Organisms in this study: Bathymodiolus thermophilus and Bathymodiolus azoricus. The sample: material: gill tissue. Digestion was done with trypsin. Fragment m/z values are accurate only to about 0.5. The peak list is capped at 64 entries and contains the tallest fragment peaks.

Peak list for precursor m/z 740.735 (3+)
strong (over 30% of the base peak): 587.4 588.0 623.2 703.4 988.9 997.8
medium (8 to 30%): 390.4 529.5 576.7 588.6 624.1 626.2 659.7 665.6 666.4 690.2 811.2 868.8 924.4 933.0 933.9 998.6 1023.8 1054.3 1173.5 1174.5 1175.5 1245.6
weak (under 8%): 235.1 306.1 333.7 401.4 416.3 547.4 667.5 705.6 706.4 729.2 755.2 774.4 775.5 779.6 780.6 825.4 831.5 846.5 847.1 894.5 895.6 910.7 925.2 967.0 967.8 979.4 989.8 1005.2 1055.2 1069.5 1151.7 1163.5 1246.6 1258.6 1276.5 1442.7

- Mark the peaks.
    401.4 y3 +LLR
  529.5 y4 +Q
  779.6 y6 +IH
  390.4 y6 2+
  894.5 y7 +D
  1151.7 y10 +GAE
  576.7 y10 2+
  626.2 y11 2+ +V
  690.2 y12 2+ +K
  811.2 y14 2+ +LE
  868.8 y15 2+ +D
  933.0 y16 2+ +E
  997.8 y17 2+ +E
  665.6 y17 3+
  1054.3 y18 2+ +L
  703.4 y18 3+
  1069.5 b9
  846.5 b15 2+
  910.7 b16 2+ +Q
  967.0 b17 2+ +L
  924.4 y16-H2O 2+
  988.9 y17-H2O 2+
  1023.8 y8 or b18 2+

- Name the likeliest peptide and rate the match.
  {"ILEEDLEKVGAEDIHQLLR": "99%"}